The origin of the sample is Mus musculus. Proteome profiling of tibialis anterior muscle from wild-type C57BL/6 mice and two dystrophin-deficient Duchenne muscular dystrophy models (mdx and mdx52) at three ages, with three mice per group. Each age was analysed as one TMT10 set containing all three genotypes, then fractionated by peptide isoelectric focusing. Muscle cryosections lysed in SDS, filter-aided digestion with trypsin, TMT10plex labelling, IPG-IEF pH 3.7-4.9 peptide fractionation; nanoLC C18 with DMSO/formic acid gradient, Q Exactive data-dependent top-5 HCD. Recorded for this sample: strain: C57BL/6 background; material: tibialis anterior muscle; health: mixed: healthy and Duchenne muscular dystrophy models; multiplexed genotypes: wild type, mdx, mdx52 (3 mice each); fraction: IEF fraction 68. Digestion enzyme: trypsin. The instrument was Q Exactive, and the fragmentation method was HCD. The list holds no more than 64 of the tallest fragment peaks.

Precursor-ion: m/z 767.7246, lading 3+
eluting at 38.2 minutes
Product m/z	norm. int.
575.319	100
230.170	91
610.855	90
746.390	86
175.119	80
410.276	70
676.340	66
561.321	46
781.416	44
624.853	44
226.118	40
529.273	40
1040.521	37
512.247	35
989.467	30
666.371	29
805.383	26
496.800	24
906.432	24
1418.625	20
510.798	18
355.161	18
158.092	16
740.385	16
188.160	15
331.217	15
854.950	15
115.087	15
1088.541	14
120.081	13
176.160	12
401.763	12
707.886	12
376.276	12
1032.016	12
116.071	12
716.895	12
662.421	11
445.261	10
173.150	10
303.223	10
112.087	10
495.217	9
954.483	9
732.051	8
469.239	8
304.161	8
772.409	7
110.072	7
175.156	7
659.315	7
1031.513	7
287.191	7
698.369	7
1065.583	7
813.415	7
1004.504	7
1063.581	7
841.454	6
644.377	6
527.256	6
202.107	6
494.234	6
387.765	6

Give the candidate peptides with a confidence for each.
1) [+229.1629]-TNK[+229.1629]W[+31.9898]EVM[+15.9949]TEFPQER: 90%

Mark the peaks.
y1 175.119, y2 304.161, y4 529.273, y5 676.340, y6 805.383, y7 906.432, b1 331.217, b2 445.261, b3++ 401.763, b4++ 510.798, b5++ 575.319, b6++ 624.853, b7++ 698.369, b9++ 813.415, y1-NH3 158.092, y4-NH3 512.247, y5-NH3 659.315, y8-CH4SO 989.467, y9-CH4SO 1088.541, b8-NH3++ 740.385, a1 303.223, precursor-CH4SO+++ 746.390, int(PQE) 355.161, imm R-NH3 112.087, imm F 120.081, intact tag 230.170

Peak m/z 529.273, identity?
That peak, m/z 529.273, is y4: the last 4 residues (PQER), charge 1+.

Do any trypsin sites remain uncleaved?
No cut occurred after K3, so the count is 1.

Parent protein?
Kelch-like protein 41 (Klhl41, A2AUC9), residues 519 to 532.